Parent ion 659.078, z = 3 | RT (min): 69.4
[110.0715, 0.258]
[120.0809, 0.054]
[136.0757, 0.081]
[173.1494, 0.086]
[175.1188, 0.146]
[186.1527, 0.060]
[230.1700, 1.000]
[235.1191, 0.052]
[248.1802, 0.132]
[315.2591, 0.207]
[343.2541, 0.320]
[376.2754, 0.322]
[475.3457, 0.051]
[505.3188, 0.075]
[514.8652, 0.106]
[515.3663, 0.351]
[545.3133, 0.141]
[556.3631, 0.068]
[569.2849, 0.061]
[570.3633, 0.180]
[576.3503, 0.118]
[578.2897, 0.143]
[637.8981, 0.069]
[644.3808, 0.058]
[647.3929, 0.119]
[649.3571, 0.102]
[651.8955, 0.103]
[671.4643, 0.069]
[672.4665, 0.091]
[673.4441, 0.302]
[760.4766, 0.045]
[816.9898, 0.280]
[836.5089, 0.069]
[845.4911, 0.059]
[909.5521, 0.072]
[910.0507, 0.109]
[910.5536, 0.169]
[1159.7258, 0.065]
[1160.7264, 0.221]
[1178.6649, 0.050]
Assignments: 376.2754 [y1], 673.4441 [y4], 836.5089 [y5], 816.9898 [y10^2], 343.2541 [b1], 570.3633 [b6^2], 651.8955 [b7^2], 315.2591 [a1], 136.0757 [imm(Y)], 230.1700 [cleaved tag]
Possible identities: {"(tmt)-LPVK(tmt)NEYPSIK(tmt)": "probable"}
PTMs: a TMT 6/10/11-plex tag on the N-terminus, a TMT 6/10/11-plex tag on K4 and a TMT 6/10/11-plex tag on K11
Molecular formula: C84[13C]12H158N17[15N]3O23
Theoretical neutral mass: 1974.2122 Da
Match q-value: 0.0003
Precursor neutral mass: 1974.212 Da

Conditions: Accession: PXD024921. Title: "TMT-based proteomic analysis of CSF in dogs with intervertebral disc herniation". The sample is from Canis lupus familiaris. The study profiles cerebrospinal fluid proteins in dogs with intervertebral disc herniation and in healthy control dogs, to find disease-related proteins and pathways. Nine affected and six healthy dogs were labelled with TMT 10-plex across two multiplexed experiments, each including a pooled internal standard. Metabolomics was done separately. The sample: material: cerebrospinal fluid; multiplexed groups: intervertebral disc herniation and healthy control, with pooled internal standard. Protease for the digest: trypsin. Spectrometer: Q Exactive Plus.